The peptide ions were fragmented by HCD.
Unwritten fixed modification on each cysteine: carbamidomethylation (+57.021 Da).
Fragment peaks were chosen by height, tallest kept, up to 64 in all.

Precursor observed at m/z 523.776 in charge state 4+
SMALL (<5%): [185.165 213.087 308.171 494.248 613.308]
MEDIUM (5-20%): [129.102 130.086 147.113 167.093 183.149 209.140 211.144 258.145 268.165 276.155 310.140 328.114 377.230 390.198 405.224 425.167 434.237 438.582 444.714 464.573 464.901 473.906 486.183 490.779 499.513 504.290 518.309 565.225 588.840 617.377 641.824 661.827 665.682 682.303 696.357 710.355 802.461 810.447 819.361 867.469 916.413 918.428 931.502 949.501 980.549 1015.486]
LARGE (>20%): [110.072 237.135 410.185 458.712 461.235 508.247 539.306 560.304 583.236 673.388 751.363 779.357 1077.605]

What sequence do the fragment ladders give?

The neutral mass calculated from the precursor m/z 523.776 and charge 4+ is 2091.075 Da.

With water plus a proton (19.018) as the starting point, the y ladder from the C-terminus reads:
y1 147.113: +128.095 = K
y2 276.155: +129.042 = E
y3 390.198: +114.043 = N
y4 461.235: +71.037 = A
y5 560.304: +99.069 = V
y6 673.388: +113.084 = L/I
y7 810.447: +137.059 = H
y8 867.469: +57.022 = G
y9 980.549: +113.080 = L/I
y10 1077.605: +97.056 = P
Delta (MH+ - last y): 1014.48 = residues not identified by this step

Reading the b ions from the N-terminus, with a proton (1.007) as the start:
b? 310.140: +309.133 = residues not identified by this step
b? 425.167: +115.027 = D
b? 583.236: +158.069 = possibly A + S, or G + T (order not shown)
b? 779.357: +196.121 = possibly P + V (order not shown)
b? 916.413: +137.056 = H
b? 1015.486: +99.073 = V

These steps get as far as (309.133 Da)D(158.069 Da)(196.121 Da)HVPLGHLVANEK, leaving the gaps open. I and L are not distinguished.

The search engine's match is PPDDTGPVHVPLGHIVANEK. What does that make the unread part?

- PPD: calculated 309.132, observed 309.133
- TG: calculated 158.069, observed 158.069
- PV: calculated 196.121, observed 196.121
Calculated mass 2091.075 Da; observed 2091.075 Da.

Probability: 0.99
Marked peaks:
ion	m/z
y1 +K	147.11
y2 +E	276.16
y3 +N	390.20
y4 +A	461.24
y5 +V	560.30
y6 +I	673.39
y7 +H	810.45
y8 +G	867.47
y8^2	434.24
y9 +L	980.55
y9^2	490.78
y10 +P	1077.61
y10^2	539.31
y11^2 +V	588.84
y12^3 +H	438.58
y18^2	949.50
y19^3 +P	665.68
y19^4	499.51
b3 +PPD	310.14
b4 +D	425.17
b6 +TG	583.24
b8 +PV	779.36
b9 +H	916.41
b9^2	458.71
b10 +V	1015.49
b10^2	508.25
b12^2 +PL	613.31
b13^2 +G	641.82
b14^2 +H	710.36
b14^3	473.91
y1-18	129.10
y1-17	130.09
y2-18	258.15
b6-18	565.23
a8	751.36
internal PL-28	183.15
internal VH-28	209.14
internal PL	211.14
internal PD	213.09
internal VH	237.14
internal PLG	268.17
internal LGH	308.17
internal PDD	328.11
internal PLGH	405.22
internal PDDTG	486.18
internal PLGHI	518.31
internal PLGHIV	617.38
immonium H	110.07